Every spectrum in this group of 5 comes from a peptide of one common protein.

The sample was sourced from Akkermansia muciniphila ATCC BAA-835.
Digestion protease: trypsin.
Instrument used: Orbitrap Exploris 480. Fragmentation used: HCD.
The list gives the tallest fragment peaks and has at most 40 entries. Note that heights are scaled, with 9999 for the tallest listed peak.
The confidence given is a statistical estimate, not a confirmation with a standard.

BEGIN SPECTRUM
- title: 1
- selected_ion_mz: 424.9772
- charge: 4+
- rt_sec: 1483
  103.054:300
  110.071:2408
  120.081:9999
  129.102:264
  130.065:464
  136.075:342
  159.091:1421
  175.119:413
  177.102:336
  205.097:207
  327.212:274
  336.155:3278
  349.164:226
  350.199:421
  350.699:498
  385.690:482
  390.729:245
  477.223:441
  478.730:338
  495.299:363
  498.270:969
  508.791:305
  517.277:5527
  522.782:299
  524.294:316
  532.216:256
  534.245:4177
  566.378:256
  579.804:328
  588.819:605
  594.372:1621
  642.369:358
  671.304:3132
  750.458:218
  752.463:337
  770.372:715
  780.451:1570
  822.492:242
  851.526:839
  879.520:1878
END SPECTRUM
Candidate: FGLRPAVWVHGQACR (high, 99%)
Peaks accounted for: H immonium = 110.071; F immonium = 120.081; W immonium = 159.091; y1 = 175.119; a2 = 177.102; b2 = 205.097; GLR internal = 327.212; y6(2+) = 336.155; y3 = 349.164; y7(2+) = 385.690; y4 = 477.223; y8(2+) = 478.730; y13(3+) = 498.270; y14(3+) = 517.277; y5 = 534.245; b6 = 642.369; y6 = 671.304; y7 = 770.372

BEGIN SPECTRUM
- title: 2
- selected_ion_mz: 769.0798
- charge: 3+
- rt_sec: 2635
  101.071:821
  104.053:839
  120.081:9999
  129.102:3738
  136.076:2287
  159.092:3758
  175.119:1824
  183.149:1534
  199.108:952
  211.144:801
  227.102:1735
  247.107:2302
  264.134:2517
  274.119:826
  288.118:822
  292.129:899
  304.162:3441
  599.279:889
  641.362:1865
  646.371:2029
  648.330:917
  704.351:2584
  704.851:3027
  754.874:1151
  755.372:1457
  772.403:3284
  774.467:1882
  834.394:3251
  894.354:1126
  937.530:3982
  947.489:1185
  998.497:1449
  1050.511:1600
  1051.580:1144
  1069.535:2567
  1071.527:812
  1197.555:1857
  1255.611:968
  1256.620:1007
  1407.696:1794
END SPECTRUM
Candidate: REELIMPEAWLYKMNLIR (high, 99%)
Peaks accounted for: M immonium = 104.053; Y immonium = 136.076; W immonium = 159.092; y1 = 175.119; b5 = 641.362; y5 = 646.371; b6-NH3 = 755.372; b6 = 772.403; y6 = 774.467; y7 = 937.530; b8 = 998.497; b9 = 1069.535; b10 = 1255.611; b10 M+1 = 1256.620

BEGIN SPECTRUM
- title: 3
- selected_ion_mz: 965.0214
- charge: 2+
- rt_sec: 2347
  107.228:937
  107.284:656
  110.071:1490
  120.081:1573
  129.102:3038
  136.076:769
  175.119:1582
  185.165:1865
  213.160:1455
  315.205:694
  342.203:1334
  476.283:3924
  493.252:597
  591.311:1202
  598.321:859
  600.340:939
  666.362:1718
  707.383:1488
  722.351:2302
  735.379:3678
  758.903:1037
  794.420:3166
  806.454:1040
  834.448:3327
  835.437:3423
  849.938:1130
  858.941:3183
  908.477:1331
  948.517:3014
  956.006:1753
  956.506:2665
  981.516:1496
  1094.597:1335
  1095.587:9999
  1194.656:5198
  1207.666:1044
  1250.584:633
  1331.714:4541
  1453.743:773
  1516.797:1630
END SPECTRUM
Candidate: LVEAGQHVFLLMDSITR (high, 99%)
Peaks accounted for: H immonium = 110.071; F immonium = 120.081; y1 = 175.119; a2 = 185.165; b2 = 213.160; b3 = 342.203; y4 = 476.283; y5 = 591.311; b6 = 598.321; y11(2+) = 666.362; a7 = 707.383; y6 = 722.351; b7 = 735.379; y13(2+) = 758.903; y14(2+) = 794.420; a8 = 806.454; b8 = 834.448; y7 = 835.437; y15-H2O(2+) = 849.938; y15(2+) = 858.941; y16(2+) = 908.477; y8 = 948.517; prec-H2O(2+) = 956.006; prec-NH3(2+) = 956.506; b9 = 981.516; b10 = 1094.597; y9 = 1095.587; y10 = 1194.656; y11 = 1331.714; b13 = 1453.743; y13 = 1516.797

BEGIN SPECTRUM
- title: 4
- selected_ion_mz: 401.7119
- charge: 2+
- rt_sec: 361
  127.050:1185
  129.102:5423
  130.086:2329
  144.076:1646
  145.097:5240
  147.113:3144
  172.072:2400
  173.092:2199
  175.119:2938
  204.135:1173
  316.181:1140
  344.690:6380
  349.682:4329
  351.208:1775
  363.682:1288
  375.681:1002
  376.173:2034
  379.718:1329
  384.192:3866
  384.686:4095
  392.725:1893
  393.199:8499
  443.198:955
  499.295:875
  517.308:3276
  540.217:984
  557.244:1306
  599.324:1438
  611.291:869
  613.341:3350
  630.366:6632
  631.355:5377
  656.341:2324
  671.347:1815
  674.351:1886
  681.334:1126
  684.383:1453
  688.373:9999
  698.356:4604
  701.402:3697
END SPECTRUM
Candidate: NGNDRVK (high, 98%)
Peaks accounted for: y1-H2O = 129.102; y1-NH3 = 130.086; a2 = 144.076; y1 = 147.113; b2 = 172.072; y5(2+) = 316.181; y6(2+) = 344.690; prec-NH3(2+) = 393.199; GNDR internal = 443.198; y4-H2O = 499.295; y4 = 517.308; b5-NH3 = 540.217; b5 = 557.244; y5-H2O = 613.341; y5 = 631.355; y6-NH3 = 671.347; y6 = 688.373

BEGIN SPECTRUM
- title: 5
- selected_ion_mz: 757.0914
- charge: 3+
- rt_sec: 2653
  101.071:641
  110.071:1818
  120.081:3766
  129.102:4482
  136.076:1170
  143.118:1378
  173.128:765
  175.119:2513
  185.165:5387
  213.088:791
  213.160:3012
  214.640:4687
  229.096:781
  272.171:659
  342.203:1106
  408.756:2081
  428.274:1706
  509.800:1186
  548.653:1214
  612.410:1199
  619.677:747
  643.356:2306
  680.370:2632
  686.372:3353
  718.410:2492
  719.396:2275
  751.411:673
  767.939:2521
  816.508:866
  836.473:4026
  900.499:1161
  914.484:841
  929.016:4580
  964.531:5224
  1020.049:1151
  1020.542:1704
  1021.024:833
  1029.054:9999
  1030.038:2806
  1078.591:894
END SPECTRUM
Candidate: LVEAGQHVFLLMDSITRLAR (high, 99%)
Peaks accounted for: Q immonium = 101.071; H immonium = 110.071; F immonium = 120.081; y1 = 175.119; a2 = 185.165; b2 = 213.160; b3 = 342.203; y7(2+) = 408.756; y17(3+) = 643.356; y18(3+) = 686.372; y12(2+) = 718.410; y19(3+) = 719.396; prec-NH3(3+) = 751.411; y13(2+) = 767.939; y7 = 816.508; y14(2+) = 836.473; y15(2+) = 900.499; y16(2+) = 929.016; y17(2+) = 964.531; y18-H2O(2+) = 1020.049; y18-NH3(2+) = 1020.542; y18(2+) = 1029.054; y19(2+) = 1078.591

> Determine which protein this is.
Transcription termination factor Rho (rho, B2UQ10).

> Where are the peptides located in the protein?
NGNDRVK (262-268), FGLRPAVWVHGQACR (332-346), LVEAGQHVFLLMDSITR (492-508), LVEAGQHVFLLMDSITRLAR (492-511), REELIMPEAWLYKMNLIR (606-623).

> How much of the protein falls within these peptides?
9% (60 of 659 residues).